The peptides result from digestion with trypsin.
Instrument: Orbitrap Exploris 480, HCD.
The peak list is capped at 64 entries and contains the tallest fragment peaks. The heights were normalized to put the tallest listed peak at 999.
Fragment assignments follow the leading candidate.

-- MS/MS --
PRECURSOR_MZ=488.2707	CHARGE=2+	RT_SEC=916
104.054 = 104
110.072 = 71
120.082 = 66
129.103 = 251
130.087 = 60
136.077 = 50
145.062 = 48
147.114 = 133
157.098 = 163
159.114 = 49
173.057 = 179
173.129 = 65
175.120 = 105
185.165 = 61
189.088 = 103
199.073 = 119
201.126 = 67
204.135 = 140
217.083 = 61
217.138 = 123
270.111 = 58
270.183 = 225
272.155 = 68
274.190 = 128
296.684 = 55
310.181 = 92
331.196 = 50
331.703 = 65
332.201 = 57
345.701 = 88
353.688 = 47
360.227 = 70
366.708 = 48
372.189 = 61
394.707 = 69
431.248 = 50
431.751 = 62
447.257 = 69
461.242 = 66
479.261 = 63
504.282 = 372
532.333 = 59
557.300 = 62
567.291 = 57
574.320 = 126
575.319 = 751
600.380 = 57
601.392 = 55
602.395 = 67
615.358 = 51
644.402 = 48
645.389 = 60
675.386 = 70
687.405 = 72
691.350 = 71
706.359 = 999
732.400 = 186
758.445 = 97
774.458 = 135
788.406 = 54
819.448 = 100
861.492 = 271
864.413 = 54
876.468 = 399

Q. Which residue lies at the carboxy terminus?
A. That is lysine (K).

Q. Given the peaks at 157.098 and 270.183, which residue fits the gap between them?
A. Subtraction gives 113.085, which matches the residue mass of leucine or isoleucine (L/I) (113.084).

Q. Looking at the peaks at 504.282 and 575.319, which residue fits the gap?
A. They sit 71.037 apart, and that matches alanine (A) (residue mass 71.037).

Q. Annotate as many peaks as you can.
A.
y1 +K 147.114
y2 +G 204.135
y4 +GV 360.227
y5 +S 447.257
y6 +G 504.282
y7 +A 575.319
y8 +M 706.359
y8^2 353.688
y9 +I 819.448
y10 +G 876.468
b2 +VG 157.098
b3 +I 270.183
y1-NH3 130.087
a2 129.103
int. GS 145.062
immonium M 104.054

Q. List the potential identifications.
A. VGIMAGSGVGK
Confidence in the match: almost certain